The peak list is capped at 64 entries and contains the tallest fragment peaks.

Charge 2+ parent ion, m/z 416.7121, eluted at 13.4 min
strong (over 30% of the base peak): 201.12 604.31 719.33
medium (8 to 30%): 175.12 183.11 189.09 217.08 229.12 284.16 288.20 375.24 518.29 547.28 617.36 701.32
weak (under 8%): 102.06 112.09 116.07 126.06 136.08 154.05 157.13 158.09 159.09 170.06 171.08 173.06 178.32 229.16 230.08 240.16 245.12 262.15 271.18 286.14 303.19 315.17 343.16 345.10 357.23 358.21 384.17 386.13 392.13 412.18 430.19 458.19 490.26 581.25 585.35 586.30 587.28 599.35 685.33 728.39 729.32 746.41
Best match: LDNSRDL (0.99)
Elemental formula: C33H57N11O14
Matched intensity: 53%
Cleavages seen: 6 of 6
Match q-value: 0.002
Measured neutral mass: 831.410 Da
Order taken from the database: none
Matched peaks: 112.09 -> immonium R-NH3, 201.12 -> a2, 229.12 -> b2, 230.08 -> int. DN, 315.17 -> a3, 343.16 -> b3, 412.18 -> b4-H2O, 430.19 -> b4, 490.26 -> y4, 586.30 -> b5, 587.28 -> y5-NH3, 604.31 -> y5, 701.32 -> b6, 719.33 -> y6

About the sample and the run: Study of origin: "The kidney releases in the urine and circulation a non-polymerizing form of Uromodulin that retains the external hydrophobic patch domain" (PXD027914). Organism(s): Homo sapiens. Recorded for this sample: method: Orbitrap Fusion Lumos, trypsin digest, EThcD. Proteolytic enzyme: trypsin. Peptides were fragmented with HCD.